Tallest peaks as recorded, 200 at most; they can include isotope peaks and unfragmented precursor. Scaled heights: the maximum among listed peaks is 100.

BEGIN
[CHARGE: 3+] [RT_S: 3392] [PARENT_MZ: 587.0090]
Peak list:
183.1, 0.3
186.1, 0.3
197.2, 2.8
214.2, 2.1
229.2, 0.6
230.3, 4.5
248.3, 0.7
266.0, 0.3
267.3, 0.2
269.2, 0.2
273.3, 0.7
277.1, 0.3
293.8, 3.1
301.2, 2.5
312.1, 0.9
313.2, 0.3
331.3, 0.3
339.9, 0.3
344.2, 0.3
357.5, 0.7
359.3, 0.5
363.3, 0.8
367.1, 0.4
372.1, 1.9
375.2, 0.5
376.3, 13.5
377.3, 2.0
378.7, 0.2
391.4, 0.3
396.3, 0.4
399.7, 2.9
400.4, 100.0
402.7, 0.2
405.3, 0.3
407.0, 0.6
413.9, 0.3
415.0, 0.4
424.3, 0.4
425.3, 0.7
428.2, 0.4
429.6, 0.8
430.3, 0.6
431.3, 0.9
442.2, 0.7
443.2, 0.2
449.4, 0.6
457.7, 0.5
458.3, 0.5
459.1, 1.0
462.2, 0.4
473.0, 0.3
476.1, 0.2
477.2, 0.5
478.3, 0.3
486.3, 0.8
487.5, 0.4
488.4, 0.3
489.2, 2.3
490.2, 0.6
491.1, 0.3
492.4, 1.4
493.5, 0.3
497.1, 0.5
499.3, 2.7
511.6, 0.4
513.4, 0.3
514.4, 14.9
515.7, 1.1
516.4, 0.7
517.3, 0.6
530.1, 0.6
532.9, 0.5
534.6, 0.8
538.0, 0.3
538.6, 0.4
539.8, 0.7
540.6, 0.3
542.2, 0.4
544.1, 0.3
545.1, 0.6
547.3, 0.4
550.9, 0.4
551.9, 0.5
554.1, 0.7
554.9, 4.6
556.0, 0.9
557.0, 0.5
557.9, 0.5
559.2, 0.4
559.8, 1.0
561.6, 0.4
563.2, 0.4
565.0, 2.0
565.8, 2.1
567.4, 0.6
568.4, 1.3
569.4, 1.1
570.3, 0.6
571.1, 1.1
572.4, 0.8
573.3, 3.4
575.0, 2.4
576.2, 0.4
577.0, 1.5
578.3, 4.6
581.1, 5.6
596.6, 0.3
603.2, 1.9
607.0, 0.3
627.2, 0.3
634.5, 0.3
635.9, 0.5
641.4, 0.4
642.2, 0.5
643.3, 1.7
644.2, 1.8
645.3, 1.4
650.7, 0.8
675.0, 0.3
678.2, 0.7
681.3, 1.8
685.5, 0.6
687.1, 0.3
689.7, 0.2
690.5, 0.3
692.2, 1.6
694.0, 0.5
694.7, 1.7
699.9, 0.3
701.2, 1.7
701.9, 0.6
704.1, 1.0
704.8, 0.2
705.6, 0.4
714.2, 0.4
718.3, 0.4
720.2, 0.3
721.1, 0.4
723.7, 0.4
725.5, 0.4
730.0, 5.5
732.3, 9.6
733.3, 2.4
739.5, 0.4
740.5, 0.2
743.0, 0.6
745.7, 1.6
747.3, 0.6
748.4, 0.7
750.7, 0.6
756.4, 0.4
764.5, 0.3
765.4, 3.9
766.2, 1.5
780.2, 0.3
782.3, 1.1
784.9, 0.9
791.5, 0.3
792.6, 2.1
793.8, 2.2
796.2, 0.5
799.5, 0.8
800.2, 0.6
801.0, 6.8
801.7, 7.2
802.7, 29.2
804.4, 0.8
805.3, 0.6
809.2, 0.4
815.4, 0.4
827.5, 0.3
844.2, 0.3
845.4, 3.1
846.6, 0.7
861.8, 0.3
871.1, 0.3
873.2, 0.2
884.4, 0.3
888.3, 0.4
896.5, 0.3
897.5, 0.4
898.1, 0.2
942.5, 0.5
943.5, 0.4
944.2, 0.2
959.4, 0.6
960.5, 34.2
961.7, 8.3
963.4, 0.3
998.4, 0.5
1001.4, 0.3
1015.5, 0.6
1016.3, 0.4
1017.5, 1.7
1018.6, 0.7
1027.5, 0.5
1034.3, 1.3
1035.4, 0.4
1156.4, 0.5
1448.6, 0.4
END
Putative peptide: (tmt)-AASGSEIDGRPIK(tmt) (very high, 99%)
Mods: a TMT 6/10/11-plex tag on the N-terminus and a TMT 6/10/11-plex tag on K13 | Formula: C70[13C]8H133N19[15N]2O24 | Mass error: +0.6 ppm | Matched intensity: 55% | Protein's organism: Paratrimastix pyriformis | Observed mass: 1758.005 Da | Order taken from the database: A2-E6, G9-R10
Labelled peaks:
* 400.4 = y5 2+
* 960.5 = b8
* 514.4 = y7 2+
* 376.3 = y1
* 732.3 = b6
* 961.7 = b8 isotope
* 581.1 = p-H2O 3+
* 730.0 = y12 2+
* 578.3 = b10-H2O 2+
* 845.4 = b7
* 293.8 = y3 2+
* 499.3 = b4-NH3
* 301.2 = b1
* 733.3 = b6 isotope
* 489.2 = y2
* 377.3 = y1 isotope
* 846.6 = b7 isotope
* 490.2 = y2 isotope

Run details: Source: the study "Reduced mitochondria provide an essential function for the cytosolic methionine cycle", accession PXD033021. The sample originates from Paratrimastix pyriformis. Recorded for this sample: material: cells; tmt channels: differential centrifugation subcellular fractions (LOPIT). The protease used was trypsin. Which instrument and fragmentation? Orbitrap Fusion and CID. Fragment m/z values are accurate only to about 0.5.